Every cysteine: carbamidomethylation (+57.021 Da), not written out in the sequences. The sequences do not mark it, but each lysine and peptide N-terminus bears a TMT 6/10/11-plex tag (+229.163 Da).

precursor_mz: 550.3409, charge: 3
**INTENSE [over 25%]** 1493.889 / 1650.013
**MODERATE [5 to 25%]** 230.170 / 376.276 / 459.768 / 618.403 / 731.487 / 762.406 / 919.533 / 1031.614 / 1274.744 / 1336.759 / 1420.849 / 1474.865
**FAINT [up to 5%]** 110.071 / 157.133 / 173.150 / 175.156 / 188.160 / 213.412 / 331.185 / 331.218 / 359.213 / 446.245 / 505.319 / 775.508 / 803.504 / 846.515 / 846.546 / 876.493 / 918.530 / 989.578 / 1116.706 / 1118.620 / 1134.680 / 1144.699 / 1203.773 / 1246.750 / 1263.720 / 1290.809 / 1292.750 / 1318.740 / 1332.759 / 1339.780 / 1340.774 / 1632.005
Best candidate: ESKDILEK - 99%
Error: -0.4 ppm; Explained intensity: 24%; Bond coverage: 7 of 7; Precursor neutral mass: 1648.001 Da; Order not fixed by the main ion series: none
Peak annotations: whole tag at 230.170, a1 at 331.218, b1 at 359.213, y1 at 376.276, b2 at 446.245, b4++ at 459.768, y2 at 505.319, y3 at 618.403, y4 at 731.487, a3 at 775.508, b3 at 803.504, y5 at 846.515, b4 at 918.530, b5 at 1031.614, a6 at 1116.706, b6 at 1144.699, y6 at 1203.773, y7 at 1290.809

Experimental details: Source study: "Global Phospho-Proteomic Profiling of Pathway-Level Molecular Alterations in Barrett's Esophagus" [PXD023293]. Species sampled: Homo sapiens. Recorded for this sample: material: esophageal biopsy; multiplexed: Barrett's esophagus, paired adjacent normal and non-Barrett's control biopsies. Enzyme used for proteolysis: trypsin. Note that the instrument was Q Exactive HF-X. Multiply charged fragments may be listed at their singly charged m/z, since the data were charge-deconvoluted.